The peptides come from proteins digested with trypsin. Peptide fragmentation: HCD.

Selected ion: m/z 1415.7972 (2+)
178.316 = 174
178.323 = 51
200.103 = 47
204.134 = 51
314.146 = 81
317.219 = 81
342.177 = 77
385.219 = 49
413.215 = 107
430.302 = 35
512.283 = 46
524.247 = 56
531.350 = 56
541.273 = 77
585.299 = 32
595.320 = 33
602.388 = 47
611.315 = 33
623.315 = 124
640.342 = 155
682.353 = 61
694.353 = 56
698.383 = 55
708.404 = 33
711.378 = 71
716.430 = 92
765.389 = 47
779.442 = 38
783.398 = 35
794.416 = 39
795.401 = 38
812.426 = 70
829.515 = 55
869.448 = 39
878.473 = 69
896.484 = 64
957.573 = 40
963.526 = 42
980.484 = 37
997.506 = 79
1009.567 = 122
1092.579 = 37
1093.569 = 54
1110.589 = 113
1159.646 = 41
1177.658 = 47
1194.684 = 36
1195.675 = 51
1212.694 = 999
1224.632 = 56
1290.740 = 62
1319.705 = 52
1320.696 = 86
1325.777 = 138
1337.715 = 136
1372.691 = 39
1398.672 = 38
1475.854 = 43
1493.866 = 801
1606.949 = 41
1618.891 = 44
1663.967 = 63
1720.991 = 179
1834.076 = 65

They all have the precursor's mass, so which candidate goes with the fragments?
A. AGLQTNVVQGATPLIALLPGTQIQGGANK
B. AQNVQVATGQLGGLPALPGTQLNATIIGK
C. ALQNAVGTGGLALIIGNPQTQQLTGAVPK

It's B: AQNVQVATGQLGGLPALPGTQLNATIIGK. Series b and y, matched ions: 1 for A, 28 for B and 2 for C.

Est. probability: 99%
Identified fragments: 204.13 is y2 | 317.22 is y3 | 430.30 is y4 | 531.35 is y5 | 602.39 is y6 | 716.43 is y7 | 829.52 is y8 | 957.57 is y9 | 1212.69 is y12 | 1325.78 is y13 | 1493.87 is y15 | 1606.95 is y16 | 1663.97 is y17 | 1720.99 is y18 | 1834.08 is y19 | 200.10 is b2 | 314.15 is b3 | 413.22 is b4 | 541.27 is b5 | 640.34 is b6 | 711.38 is b7 | 812.43 is b8 | 869.45 is b9 | 997.51 is b10 | 1110.59 is b11 | 1224.63 is b13 | 1337.72 is b14 | 1618.89 is b17 | 1194.68 is y12-H2O | 1195.68 is y12-NH3 | 1475.85 is y15-H2O | 524.25 is b5-NH3 | 623.32 is b6-NH3 | 694.35 is b7-NH3 | 794.42 is b8-H2O | 795.40 is b8-NH3 | 980.48 is b10-NH3 | 1092.58 is b11-H2O | 1093.57 is b11-NH3 | 1319.71 is b14-H2O | 1320.70 is b14-NH3 | 385.22 is a4 | 342.18 is internal QNV | 611.32 is internal PGTQLN